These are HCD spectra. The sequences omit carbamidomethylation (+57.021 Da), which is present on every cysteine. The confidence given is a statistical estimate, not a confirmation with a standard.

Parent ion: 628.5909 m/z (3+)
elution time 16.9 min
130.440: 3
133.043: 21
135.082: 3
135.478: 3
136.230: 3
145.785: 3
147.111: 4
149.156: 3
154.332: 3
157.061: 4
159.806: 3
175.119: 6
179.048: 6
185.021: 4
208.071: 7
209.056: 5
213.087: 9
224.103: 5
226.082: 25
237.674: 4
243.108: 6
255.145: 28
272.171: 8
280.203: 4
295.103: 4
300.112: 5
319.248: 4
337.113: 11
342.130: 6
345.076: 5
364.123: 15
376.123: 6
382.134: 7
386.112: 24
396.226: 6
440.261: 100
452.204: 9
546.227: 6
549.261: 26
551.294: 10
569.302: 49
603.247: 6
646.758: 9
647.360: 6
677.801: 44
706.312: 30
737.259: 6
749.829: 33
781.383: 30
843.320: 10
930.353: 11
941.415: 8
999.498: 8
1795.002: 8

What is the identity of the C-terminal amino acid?
Arginine (R)

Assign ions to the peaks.
175.119 = y1, 272.171 = y2, 440.261 = y4, 569.302 = y5, 781.383 = y7, 941.415 = y8, 549.261 = y9^2+, 677.801 = y11^2+, 706.312 = y12^2+, 749.829 = y13^2+, 226.082 = b2, 386.112 = b3, 255.145 = y2-NH3, 551.294 = y5-H2O, 208.071 = b2-H2O, 209.056 = b2-NH3, 213.087 = int(PD), 342.130 = int(PDE), 133.043 = imm C(cam)

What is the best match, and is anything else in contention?
[Gln->pyro-Glu]-QNCSGPCRCPDEPAPR [0.99]

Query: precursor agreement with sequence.
Calculated m/z 628.5909 implies an error of 0.0 ppm.

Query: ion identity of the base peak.
At m/z 440.261 the ion is y4, which denotes the last 4 residues (PAPR), charge 1+.

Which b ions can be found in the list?
b2 and b3.